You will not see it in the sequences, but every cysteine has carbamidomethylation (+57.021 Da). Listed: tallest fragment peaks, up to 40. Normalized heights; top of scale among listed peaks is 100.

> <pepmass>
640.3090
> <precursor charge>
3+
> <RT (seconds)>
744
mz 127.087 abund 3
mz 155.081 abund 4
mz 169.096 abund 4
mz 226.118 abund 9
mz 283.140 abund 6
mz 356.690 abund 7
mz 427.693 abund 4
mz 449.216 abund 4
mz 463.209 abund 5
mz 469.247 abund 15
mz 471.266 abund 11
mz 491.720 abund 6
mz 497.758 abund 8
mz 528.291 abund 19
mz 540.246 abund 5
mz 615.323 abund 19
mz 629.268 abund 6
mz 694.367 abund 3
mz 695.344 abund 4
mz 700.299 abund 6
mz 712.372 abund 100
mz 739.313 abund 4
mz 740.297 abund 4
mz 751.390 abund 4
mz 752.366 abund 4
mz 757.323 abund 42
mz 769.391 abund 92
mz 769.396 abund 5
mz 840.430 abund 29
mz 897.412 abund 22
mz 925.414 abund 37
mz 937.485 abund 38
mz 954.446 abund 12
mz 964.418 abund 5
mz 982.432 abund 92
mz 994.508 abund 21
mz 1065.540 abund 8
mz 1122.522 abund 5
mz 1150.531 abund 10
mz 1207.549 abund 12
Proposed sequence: NGDRGEAGPAGPAGPSGPAGAR [almost certain]
Elemental formula: C77H123N29O29; Precursor error: +0.5 ppm; Matched intensity: 86%; Neutral mass: 1917.905 Da
Peak assignments: GP-CO internal 127.087 | GP internal 155.081 | PA internal 169.096 | AGP internal 226.118 | GPAG internal 283.140 | y8++ 356.690 | b9++ 427.693 | b10++ 463.209 | y11++ 469.247 | y5 471.266 | b11++ 491.720 | y12++ 497.758 | y6 528.291 | b12++ 540.246 | y7 615.323 | b6 629.268 | y8-H2O 694.367 | y8-NH3 695.344 | b7 700.299 | y8 712.372 | b8-H2O 739.313 | b8-NH3 740.297 | y9-H2O 751.390 | y9-NH3 752.366 | b8 757.323 | y9 769.396 | y10 840.430 | a10 897.412 | b10 925.414 | y11 937.485 | a11 954.446 | b11-H2O 964.418 | b11 982.432 | y12 994.508 | y13 1065.540 | a13 1122.522 | b13 1150.531 | b14 1207.549

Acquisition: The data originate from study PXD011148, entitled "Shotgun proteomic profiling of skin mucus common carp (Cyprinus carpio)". This one is from Cyprinus carpio. The sample: material: skin mucus; treatment: non-exposed control; group: non-exposed control. The protein sample was treated with trypsin for digestion. MS instrument: TripleTOF 5600.